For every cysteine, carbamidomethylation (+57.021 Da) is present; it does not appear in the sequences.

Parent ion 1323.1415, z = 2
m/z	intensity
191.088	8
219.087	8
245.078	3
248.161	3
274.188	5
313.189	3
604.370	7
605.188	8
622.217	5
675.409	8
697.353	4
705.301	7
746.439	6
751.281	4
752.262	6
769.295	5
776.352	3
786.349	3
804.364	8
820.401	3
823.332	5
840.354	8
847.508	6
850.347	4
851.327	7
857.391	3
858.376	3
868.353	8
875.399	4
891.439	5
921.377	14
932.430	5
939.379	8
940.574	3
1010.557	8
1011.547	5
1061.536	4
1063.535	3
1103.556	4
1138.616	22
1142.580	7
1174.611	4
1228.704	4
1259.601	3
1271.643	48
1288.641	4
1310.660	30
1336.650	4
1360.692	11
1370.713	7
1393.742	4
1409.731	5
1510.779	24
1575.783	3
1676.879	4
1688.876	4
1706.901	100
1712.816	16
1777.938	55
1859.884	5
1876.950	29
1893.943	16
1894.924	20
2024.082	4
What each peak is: y2 +TK (248.161), y6 (604.370), y7 +A (675.409), y8 +A (746.439), y10 +YT (1010.557), y12 +GA (1138.616), y14 +GD (1310.660), y15 +V (1409.731), y16 +T (1510.779), y18 +PV (1706.901), y19 +A (1777.938), y21 +FV (2024.082), b6 (622.217), b7 +F (769.295), b8 +V (868.353), b9 +A (939.379), y18-H2O (1688.876), b6-NH3 (605.188), b7-H2O (751.281), b7-NH3 (752.262), b8-H2O (850.347), b8-NH3 (851.327), b9-H2O (921.377), a8 (840.354)
Likeliest peptide: TGSDNM(ox)FVAPVTVGDGAYTAAGSVITK, confident, 99%
Mods: oxidation on M6 | Theoretical neutral mass: 2644.2690 Da | Precursor error: -0.2 ppm | Intensity explained: 54% | Bonds covered: 13 of 26 | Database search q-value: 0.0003 | Source protein: Bifunctional protein GlmU (glmU, A0ABY3ZA39) | Protein positions: 414-440 | Precursor neutral mass: 2644.268 Da | Residues whose order the peaks leave open: T1-M6, P10-V11, G14-D15, G16-A17, Y18-T19, G22-I25, T26-K27

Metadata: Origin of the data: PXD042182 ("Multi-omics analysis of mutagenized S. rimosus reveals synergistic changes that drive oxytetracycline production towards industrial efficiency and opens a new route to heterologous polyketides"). The origin of the sample is Streptomyces rimosus subsp. rimosus. Recorded for this sample: material: cells. Cleavage enzyme: trypsin. Analysis was carried out on Q Exactive HF. Peaks come from MaxQuant's processed lists, in which most multiply charged fragments are given as 1+.